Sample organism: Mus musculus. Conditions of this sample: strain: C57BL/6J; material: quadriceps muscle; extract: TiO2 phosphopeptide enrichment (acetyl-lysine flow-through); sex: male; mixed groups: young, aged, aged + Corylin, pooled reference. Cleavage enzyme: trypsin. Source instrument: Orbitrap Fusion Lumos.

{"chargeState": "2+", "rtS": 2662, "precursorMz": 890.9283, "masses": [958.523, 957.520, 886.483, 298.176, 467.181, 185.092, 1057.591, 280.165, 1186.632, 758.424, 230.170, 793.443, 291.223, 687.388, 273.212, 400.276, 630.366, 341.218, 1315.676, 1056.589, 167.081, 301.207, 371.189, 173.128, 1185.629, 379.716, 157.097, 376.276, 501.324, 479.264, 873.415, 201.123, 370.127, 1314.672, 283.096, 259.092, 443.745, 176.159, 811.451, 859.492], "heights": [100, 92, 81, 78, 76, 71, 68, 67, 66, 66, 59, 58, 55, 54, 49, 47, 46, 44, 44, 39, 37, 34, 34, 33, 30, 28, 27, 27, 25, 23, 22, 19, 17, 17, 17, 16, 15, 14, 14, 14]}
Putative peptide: [TMT6plex]-AVTEGAQAVEEPSIC[Trioxidation]
Reliability: 0.70
Also possible: anything else (0.30)
Observed mass: 1779.842 Da
Matched peaks: 283.096: y2; 370.127: y3; 467.181: y4; 301.207: b1; 400.276: b2; 501.324: b3; 630.366: b4; 687.388: b5; 758.424: b6; 886.483: b7; 957.520: b8; 1056.589: b9; 1185.629: b10; 1314.672: b11; 273.212: a1; 280.165: int(PSI-18); 298.176: int(PSI); 230.170: intact tag; 958.523: b8 M+1